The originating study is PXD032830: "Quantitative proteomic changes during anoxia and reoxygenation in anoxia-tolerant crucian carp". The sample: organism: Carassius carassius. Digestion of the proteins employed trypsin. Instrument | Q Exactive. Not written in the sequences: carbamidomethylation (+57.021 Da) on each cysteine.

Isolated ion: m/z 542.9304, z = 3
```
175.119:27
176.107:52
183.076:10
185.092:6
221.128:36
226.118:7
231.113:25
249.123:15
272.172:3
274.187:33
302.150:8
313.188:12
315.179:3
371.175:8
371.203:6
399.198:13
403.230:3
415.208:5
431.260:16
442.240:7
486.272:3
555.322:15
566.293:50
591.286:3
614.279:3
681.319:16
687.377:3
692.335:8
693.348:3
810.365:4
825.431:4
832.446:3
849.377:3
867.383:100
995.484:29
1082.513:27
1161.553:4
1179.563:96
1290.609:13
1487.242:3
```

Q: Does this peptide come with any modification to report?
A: The answer is no.

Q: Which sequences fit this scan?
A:
1) FTAQPSKGEDYEVR (99%)

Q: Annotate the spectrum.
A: [(175.119, "y1"), (185.092, "internal PS"), (221.128, "a2"), (226.118, "internal QP"), (231.113, "b2-18"), (249.123, "b2"), (274.187, "y2"), (302.150, "b3-18"), (313.188, "internal PSK"), (403.230, "y3"), (566.293, "y4"), (614.279, "internal PSKGED"), (681.319, "y5"), (810.365, "y6"), (849.377, "y7-18"), (867.383, "y7"), (995.484, "y8"), (1082.513, "y9"), (1161.553, "y10-18"), (1179.563, "y10")]